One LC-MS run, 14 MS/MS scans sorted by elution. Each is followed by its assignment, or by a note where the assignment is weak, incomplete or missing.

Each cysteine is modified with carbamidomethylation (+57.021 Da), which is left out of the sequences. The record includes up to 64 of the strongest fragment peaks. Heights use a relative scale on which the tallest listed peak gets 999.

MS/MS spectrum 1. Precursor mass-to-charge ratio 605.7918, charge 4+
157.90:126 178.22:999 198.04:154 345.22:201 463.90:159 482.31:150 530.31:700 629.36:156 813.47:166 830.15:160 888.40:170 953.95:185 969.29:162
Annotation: 345.22: y3 | 530.31: y5 | 629.36: y6 | 813.47: y8
Hits: {"IGNTEDGAPHK(gg)EDEPSVGQVAR": 0.60}

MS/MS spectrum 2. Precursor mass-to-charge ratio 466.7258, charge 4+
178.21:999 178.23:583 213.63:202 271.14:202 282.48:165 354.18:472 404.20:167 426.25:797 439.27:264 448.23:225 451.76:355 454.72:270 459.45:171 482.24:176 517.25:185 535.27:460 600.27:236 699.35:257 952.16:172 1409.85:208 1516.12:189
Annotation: 448.23: y3 | 454.72: y6++ | 517.25: y4-H2O | 535.27: y4 | 600.27: b5 | 699.35: b6
Hits: {"GQREEVEQMK(gg)SCLR": 0.90}
Precursor mass error: +0.7 ppm; Cleavages seen: 5 of 13; Protein: Hsp70-binding protein 1 (HSPBP1, Q9NZL4); Order not fixed by the main ion series: G1-E5, E7-Q8, M9-K10, C12-R14

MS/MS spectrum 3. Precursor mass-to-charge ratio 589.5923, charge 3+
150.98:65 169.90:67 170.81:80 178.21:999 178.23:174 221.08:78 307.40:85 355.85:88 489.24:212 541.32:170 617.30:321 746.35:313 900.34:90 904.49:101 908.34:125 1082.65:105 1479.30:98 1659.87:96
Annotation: 489.24: y4 | 617.30: y5 | 746.35: y6 | 908.34: b6
Hits: {"CNMK(gg)MELEQANER": 0.90}
Precursor mass error: +0.3 ppm; Cleavages seen: 4 of 12; Protein: Chromodomain Y-like protein (CDYL, Q9Y232); Order not fixed by the main ion series: C1-E6, A10-R13

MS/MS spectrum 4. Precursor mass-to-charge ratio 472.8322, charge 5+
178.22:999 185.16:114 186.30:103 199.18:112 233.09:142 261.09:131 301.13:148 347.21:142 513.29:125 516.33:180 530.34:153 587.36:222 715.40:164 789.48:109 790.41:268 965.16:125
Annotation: 233.09: a2 | 261.09: b2 | 516.33: y3 | 587.36: y4 | 715.40: y12++
Hits: {"MEEDPDDVPHGHITSLAVK(gg)R": 0.60}

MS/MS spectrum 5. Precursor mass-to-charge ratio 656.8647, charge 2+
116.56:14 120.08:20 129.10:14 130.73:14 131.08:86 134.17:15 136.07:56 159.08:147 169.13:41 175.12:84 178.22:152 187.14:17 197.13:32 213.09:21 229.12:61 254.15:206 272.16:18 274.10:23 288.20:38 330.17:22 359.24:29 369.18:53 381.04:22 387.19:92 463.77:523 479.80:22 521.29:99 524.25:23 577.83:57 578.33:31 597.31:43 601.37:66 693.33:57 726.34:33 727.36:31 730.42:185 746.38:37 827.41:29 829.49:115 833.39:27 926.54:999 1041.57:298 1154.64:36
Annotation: 131.08: a2 | 159.08: b2 | 169.13: internal-PV-CO | 175.12: y1 | 197.13: internal-PV | 213.09: internal-DP | 229.12: internal-LD | 254.15: b3-H2O | 272.16: b3 | 288.20: y2 | 330.17: internal-TLD | 359.24: y3 | 369.18: b4-H2O | 387.19: b4 | 463.77: y7++ | 521.29: y8++ | 577.83: y9++ | 601.37: y4 | 730.42: y5 | 829.49: y6 | 926.54: y7 | 1041.57: y8 | 1154.64: y9
Hits: {"GTLDPVEK(gg)ALR": 0.99}
Precursor mass error: +0.1 ppm; Cleavages seen: 9 of 10; Protein: Heat shock cognate 71 kDa protein (HSPA8, P11142); Order not fixed by the main ion series: G1-T2

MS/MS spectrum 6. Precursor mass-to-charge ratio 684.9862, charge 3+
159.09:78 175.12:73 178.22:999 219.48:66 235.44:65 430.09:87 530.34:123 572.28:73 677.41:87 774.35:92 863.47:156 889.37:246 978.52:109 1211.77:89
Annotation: 159.09: Imm-W | 175.12: y1 | 530.34: y3 | 677.41: y4 | 774.35: b6 | 863.47: y6 | 889.37: b7
Hits: {"MVREEEDWDDAFIK(gg)R": 0.90}
Precursor mass error: -0.2 ppm; Cleavages seen: 6 of 14; Protein: Zinc finger CCHC domain-containing protein 12 (ZCCHC12, Q6PEW1); Order not fixed by the main ion series: M1-E6, W8-D9, D10-A11, I13-K14

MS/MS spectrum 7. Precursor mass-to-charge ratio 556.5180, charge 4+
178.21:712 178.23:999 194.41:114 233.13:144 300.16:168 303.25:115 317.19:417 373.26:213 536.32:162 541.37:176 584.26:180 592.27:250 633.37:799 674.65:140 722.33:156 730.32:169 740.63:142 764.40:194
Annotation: 317.19: y5++ | 373.26: y3 | 536.32: y4 | 592.27: b9++ | 633.37: y5 | 730.32: b11++
Hits: {"EK(gg)DRDPEAQFEMPYVVR": 0.90}
Precursor mass error: +0.1 ppm; Cleavages seen: 5 of 16; Protein: Protein arginine N-methyltransferase 5 (PRMT5, O14744); Order not fixed by the main ion series: E1-Q9, F10-E11, V15-R17

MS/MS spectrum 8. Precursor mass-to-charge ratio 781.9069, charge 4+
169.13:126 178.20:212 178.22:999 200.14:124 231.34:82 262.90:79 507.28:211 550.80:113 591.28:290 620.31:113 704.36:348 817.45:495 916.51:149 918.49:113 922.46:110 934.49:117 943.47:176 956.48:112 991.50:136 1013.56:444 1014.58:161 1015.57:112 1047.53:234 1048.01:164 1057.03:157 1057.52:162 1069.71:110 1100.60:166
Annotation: 200.14: a2 | 507.28: y10++ | 550.80: y11++ | 591.28: y6 | 620.31: b5 | 704.36: y7 | 817.45: y8 | 916.51: y9 | 956.48: b17++ | 1013.56: y10 | 1047.53: b19-H2O++ | 1048.01: b19-NH3++ | 1100.60: y11
Hits: {"NLTQYEQLK(gg)AHQGTGAGISPVILNSGEGK": 0.90}
Precursor mass error: +1.2 ppm; Cleavages seen: 8 of 28; Protein: mRNA-decapping enzyme 1B (DCP1B, Q8IZD4); Order not fixed by the main ion series: N1-Y5, E6-G17, N24-K29

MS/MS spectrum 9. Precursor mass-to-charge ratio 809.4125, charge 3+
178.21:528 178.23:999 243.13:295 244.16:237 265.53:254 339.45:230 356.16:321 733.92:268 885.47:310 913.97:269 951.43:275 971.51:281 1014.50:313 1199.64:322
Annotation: 243.13: b2 | 244.16: y2 | 356.16: b3-H2O | 885.47: y8 | 971.51: b7 | 1014.50: y9
Hits: {"ELMVQK(gg)QQEALEEQAALEPK": 0.90}
Precursor mass error: -0.1 ppm; Cleavages seen: 5 of 19; Protein: CDK5 regulatory subunit-associated protein 3 (CDK5RAP3, Q96JB5); Order not fixed by the main ion series: E1-L2, M3-Q7, Q8-L11, E13-E18, P19-K20

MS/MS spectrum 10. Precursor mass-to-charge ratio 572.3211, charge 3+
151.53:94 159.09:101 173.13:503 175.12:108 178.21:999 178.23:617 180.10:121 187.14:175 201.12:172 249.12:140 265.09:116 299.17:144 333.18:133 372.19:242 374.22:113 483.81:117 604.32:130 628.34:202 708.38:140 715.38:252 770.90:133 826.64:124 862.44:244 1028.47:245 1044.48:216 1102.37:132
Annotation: 173.13: a2 | 175.12: y1 | 201.12: b2 | 628.34: y5 | 715.38: y6 | 862.44: y7
Hits: {"SLSPLIK(gg)FSPVEQR": 0.90}
Precursor mass error: +0.1 ppm; Cleavages seen: 5 of 13; Protein: HAUS augmin-like complex subunit 6 (HAUS6, Q7Z4H7); Order not fixed by the main ion series: S1-L2, S3-K7, P10-Q13

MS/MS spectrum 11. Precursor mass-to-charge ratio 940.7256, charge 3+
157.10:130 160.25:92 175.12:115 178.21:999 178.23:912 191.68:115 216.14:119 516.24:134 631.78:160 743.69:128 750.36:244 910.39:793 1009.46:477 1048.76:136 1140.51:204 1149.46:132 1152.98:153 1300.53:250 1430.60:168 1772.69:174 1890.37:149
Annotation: 157.10: a2 | 175.12: y1 | 516.24: b5 | 750.36: y5 | 910.39: y6 | 1009.46: y7 | 1140.51: y8 | 1149.46: b11 | 1152.98: y18++ | 1300.53: y9
Hits: {"SPSMISNDSETLEECMVCSDMK(gg)R": 0.90}
Precursor mass error: +0.3 ppm; Cleavages seen: 8 of 22; Protein: E3 ubiquitin-protein ligase MIB1 (MIB1, Q86YT6); Order not fixed by the main ion series: S1-I5, S6-T11, L12-E14, S19-K22

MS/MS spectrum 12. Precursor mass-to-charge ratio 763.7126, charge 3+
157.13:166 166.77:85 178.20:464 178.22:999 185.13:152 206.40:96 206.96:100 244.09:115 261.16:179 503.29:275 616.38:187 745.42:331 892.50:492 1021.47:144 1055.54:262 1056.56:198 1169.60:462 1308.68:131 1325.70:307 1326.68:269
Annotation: 157.13: a2 | 185.13: b2 | 261.16: y2 | 503.29: y3 | 616.38: y4 | 745.42: y5 | 892.50: y6 | 1021.47: b9 | 1055.54: y7 | 1169.60: y8 | 1308.68: y10-NH3 | 1325.70: y10
Hits: {"IAQDLEMYGVNYFEIK(gg)NK": 0.99}
Precursor mass error: +0.5 ppm; Cleavages seen: 10 of 17; Protein: Radixin (RDX, P35241); Order not fixed by the main ion series: I1-A2, Q3-Y8, N17-K18

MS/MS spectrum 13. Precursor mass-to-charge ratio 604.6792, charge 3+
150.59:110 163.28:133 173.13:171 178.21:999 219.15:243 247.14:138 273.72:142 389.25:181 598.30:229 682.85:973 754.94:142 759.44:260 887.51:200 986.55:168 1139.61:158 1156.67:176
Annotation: 389.25: y2 | 759.44: y5 | 887.51: y6 | 986.55: y7 | 1156.67: y9
Hits: {"ATQLLEGLVQELQK(gg)K": 0.80, "ATQLLEGLVQELQKK(gg)": 0.10}
Same sequence; the site is what is uncertain.

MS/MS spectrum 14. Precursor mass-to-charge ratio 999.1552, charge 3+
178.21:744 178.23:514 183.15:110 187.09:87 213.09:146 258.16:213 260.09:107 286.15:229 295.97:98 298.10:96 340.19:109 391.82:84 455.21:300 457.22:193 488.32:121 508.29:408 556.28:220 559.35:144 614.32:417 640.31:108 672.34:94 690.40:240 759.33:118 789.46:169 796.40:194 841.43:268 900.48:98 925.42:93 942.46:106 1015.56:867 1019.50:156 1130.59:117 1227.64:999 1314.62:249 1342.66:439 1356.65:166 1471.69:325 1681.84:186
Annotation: 213.09: internal-DP | 258.16: a2 | 286.15: b2 | 340.19: internal-PIE | 455.21: internal-DPIE | 457.22: b4 | 488.32: y3 | 508.29: y8++ | 556.28: b5 | 559.35: y4 | 614.32: y10++ | 690.40: y5 | 789.46: y6 | 796.40: b8-NH3 | 841.43: y14++ | 942.46: b9 | 1015.56: y8 | 1130.59: y9 | 1227.64: y10 | 1314.62: b12 | 1342.66: y11 | 1471.69: y12 | 1681.84: y14
Hits: {"VWGNVGTVEWADPIEDPDPEVMAK(gg)VK": 0.99}
Precursor mass error: +0.1 ppm; Cleavages seen: 14 of 25; Protein: Heterogeneous nuclear ribonucleoprotein Q (SYNCRIP, O60506); Order not fixed by the main ion series: V1-W2, G3-N4, G6-E9, W10-D12, P13-I14, P19-E20, K24-K26

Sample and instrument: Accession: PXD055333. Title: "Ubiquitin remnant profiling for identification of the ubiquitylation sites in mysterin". The biological material was derived from Homo sapiens. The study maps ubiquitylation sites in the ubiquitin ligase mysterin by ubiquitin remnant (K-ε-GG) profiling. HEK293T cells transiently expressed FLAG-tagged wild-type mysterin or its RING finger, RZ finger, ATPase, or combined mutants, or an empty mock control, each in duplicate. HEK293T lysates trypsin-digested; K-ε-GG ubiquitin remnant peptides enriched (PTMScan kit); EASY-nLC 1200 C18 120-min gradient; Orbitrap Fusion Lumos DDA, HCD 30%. Recorded for this sample: strain: HEK293T; material: cells; extract: K-ε-GG ubiquitin remnant peptide enrichment. Proteolysis was carried out with trypsin. Spectra from Orbitrap Fusion Lumos, fragmentation method HCD.